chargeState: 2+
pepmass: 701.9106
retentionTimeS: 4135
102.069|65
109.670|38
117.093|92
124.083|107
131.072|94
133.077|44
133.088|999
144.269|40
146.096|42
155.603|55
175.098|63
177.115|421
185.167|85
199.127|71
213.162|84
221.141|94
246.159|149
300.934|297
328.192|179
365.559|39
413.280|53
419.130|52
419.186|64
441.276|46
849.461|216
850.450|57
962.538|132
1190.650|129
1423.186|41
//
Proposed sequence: LVDIIFELVDAR
Conf.: 0.90
Formula: C65H107N15O19
Theoretical neutral mass: 1401.7868 Da
Error: +14.2 ppm
Bond coverage: 5 of 11
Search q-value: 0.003
Organism: Brochothrix thermosphacta
Observed mass: 1401.807 Da
Stretches of unproven order: L1-V2, F6-D10, A11-R12
Assigned peaks: a2 185.17, b2 213.16, y2 246.16, b3 328.19, a4 413.28, b4 441.28, y7 849.46, y8 962.54, y10 1190.65

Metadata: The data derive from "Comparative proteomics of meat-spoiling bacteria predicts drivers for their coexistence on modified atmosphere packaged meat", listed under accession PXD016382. The sample: material: bacterial cells; medium: meat simulation medium; time: exponential growth phase. The proteins underwent trypsin digestion. The mass spectrometer used was Q Exactive HF-X, with HCD as the fragmentation method.